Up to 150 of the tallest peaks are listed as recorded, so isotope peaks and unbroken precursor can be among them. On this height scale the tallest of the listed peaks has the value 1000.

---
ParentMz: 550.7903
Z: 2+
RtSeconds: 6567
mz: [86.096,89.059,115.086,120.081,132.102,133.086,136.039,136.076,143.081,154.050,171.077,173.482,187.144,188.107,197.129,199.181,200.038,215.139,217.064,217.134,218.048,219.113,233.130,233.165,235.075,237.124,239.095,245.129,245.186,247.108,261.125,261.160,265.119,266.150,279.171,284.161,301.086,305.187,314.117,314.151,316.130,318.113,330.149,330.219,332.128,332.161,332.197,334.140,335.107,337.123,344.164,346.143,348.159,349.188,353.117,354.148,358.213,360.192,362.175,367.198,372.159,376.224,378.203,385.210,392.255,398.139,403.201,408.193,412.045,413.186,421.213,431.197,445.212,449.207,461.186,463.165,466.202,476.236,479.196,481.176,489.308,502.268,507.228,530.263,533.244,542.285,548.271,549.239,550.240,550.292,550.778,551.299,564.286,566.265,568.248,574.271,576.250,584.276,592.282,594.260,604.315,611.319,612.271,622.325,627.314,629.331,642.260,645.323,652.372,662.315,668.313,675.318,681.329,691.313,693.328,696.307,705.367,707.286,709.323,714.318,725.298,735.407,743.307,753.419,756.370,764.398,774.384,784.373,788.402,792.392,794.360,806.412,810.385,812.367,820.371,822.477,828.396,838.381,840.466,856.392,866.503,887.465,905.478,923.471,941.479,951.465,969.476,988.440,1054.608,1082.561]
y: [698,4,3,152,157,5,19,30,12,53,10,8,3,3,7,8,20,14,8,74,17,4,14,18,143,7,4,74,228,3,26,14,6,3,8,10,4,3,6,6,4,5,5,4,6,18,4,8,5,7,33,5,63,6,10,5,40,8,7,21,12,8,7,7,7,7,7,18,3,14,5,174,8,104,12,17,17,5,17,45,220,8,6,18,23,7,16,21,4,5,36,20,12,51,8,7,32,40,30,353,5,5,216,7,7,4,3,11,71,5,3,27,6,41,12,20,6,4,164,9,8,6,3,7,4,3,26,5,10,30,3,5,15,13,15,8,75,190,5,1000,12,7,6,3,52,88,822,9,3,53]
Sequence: SM[Oxidation]LTYPFLL
Estimated confidence: almost certain, 99%
Chemical formula: C53H81N9O14S
Monoisotopic mass: 1099.5624 Da
Error: +3.3 ppm
Share of listed intensity explained: 84%
Cleavages seen: 7 of 8
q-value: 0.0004
Species: Homo sapiens
Measured neutral mass: 1099.566 Da
Residues the ladder does not order: S1-M2
Peak annotations: 132.102 [y1], 245.186 [y2], 392.255 [y3], 489.308 [y4], 652.372 [y5], 753.419 [y6], 866.503 [y7], 235.075 [b2], 348.159 [b3], 449.207 [b4], 612.271 [b5], 709.323 [b6], 856.392 [b7], 969.476 [b8], 735.407 [y6-H2O], 171.077 [b2-CH4SO], 217.064 [b2-H2O], 284.161 [b3-CH4SO], 330.149 [b3-H2O], 385.210 [b4-CH4SO], 431.197 [b4-H2O], 548.271 [b5-CH4SO], 594.260 [b5-H2O], 645.323 [b6-CH4SO], 691.313 [b6-H2O], 792.392 [b7-CH4SO], 838.381 [b7-H2O], 905.478 [b8-CH4SO], 951.465 [b8-H2O], 421.213 [a4], 584.276 [a5], 681.329 [a6], 828.396 [a7], 941.479 [a8], 187.144 [internal LT-CO], 197.129 [internal LT-H2O], 215.139 [internal LT], 217.134 [internal PF-CO], 233.130 [internal M[Oxidation]L-CO], 233.165 [internal FL-CO], 237.124 [internal TY-CO], 245.129 [internal PF], 247.108 [internal TY-H2O], 261.125 [internal M[Oxidation]L], 261.160 [internal FL], 265.119 [internal TY], 344.164 [internal M[Oxidation]LT-H2O], 358.213 [internal PFL], 360.192 [internal LTY-H2O], 362.175 [internal M[Oxidation]LT], 378.203 [internal LTY], 408.193 [internal YPF], 86.096 [immonium L/I], 120.081 [immonium F], 136.076 [immonium Y]

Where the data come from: Material from Homo sapiens was analysed. Experimental condition: run type: fraction series; strain: SK-N-MC expressing HLA-A*02:01; material: cells; health: Ewing sarcoma; treatment: untreated; extract: HLA class I peptides (bb7.2 immunoprecipitation); fraction: 2. The peptides were analyzed without enzymatic digestion. For these measurements the instrument was Orbitrap Fusion.